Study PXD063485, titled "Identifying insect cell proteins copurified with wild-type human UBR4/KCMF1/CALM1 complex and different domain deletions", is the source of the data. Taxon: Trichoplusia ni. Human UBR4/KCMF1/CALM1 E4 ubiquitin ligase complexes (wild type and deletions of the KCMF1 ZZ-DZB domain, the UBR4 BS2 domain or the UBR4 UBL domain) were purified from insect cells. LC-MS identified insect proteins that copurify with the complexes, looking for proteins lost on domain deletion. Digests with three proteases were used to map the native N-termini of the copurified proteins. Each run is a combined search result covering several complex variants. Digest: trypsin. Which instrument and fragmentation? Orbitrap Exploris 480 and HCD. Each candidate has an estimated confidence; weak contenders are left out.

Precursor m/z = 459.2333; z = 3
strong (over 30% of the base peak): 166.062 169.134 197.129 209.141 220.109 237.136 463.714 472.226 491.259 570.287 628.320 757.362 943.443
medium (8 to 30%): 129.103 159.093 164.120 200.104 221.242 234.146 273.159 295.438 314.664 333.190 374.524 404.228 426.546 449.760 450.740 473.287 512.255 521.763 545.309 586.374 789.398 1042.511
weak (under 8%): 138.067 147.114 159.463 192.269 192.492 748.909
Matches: {"VHPVWEHSATGR": "secure, 99%"}
PTMs: none
Formula: C61H90N20O17
Calculated mass: 1374.6793 Da
Precursor error: -0.9 ppm
Backbone bonds with an ion: 8 of 11
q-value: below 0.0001
Source protein: RalBP1-associated Eps domain-containing protein 1 (LOC113508968, A0A7E5X5G3)
Taxon: Trichoplusia ni
Measured neutral mass: 1374.678 Da
Order not fixed by the main ion series: V1-H2, T10-R12
Labelled peaks: 333.190 [y3], 404.228 [y4], 491.259 [y5], 628.320 [y6], 314.664 [y6 2+], 757.362 [y7], 943.443 [y8], 472.226 [y8 2+], 1042.511 [y9], 521.763 [y9 2+], 570.287 [y10 2+], 237.136 [b2], 463.714 [y8-NH3 2+], 209.141 [a2], 169.134 [int(PV-CO)], 197.129 [int(PV)], 512.255 [int(PVWE)], 159.093 [immonium W]